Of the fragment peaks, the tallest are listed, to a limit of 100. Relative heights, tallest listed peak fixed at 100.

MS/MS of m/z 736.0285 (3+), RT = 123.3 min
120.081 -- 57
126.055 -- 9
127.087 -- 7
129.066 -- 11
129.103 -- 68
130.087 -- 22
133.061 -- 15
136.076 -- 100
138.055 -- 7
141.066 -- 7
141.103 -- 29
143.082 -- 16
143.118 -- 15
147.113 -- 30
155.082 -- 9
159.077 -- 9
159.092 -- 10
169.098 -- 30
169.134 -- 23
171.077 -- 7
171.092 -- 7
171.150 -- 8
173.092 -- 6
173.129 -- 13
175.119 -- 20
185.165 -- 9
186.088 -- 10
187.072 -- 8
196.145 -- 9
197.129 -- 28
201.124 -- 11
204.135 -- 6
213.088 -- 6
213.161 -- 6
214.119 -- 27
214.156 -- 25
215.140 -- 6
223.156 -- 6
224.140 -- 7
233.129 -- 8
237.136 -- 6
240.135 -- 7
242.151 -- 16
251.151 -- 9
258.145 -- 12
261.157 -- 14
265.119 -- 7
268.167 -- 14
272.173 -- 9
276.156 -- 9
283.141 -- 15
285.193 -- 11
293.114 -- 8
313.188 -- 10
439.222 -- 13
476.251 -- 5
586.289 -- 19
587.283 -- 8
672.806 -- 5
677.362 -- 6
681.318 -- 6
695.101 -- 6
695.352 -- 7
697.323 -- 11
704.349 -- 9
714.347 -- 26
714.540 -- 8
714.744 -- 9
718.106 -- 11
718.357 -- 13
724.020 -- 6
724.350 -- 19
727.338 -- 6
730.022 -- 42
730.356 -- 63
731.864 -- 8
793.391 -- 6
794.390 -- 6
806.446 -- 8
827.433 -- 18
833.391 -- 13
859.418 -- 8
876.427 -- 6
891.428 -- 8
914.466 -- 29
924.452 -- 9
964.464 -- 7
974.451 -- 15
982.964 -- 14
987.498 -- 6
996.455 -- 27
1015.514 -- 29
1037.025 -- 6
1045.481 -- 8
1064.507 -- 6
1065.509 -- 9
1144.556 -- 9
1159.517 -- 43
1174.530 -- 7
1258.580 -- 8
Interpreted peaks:
147.113	y1
276.156	y2
439.222	y3
586.289	y4
714.347	y5
827.433	y6
914.466	y7
1015.514	y8
1144.556	y9
982.964	y16(2+)
242.151	b2
129.103	y1-18
130.087	y1-17
258.145	y2-18
697.323	y5-17
224.140	b2-18
859.418	b7-17
974.451	b8-17
1045.481	b9-17
1174.530	b10-17
681.318	b12-18(2+)
214.156	a2
730.022	precursor-18(3+)
730.356	precursor-17(3+)
159.077	int DA-28
173.129	int SI-28
187.072	int DA
197.129	int LT-18
201.124	int SI
215.140	int LT
265.119	int YE-28
293.114	int YE
476.251	int SIQF
120.081	immonium F
136.076	immonium Y
Candidate: QLTFKEEDAETSIQFYEK
Reliability: 0.99
Mods: none
Elemental formula: C99H148N22O35
Mass error: +7.2 ppm
Source protein: Hemolin (Bmtitin2, Q8T101)
Position in protein: 1432-1449
Taxon: Bombyx mori

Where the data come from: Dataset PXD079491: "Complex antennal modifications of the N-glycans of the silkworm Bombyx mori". The material is from Bombyx mori. Sample details: extract: HILIC glycopeptide enrichment, trypsin in-solution digest. Protease: trypsin. Instrument: Q Exactive HF; fragmentation: HCD.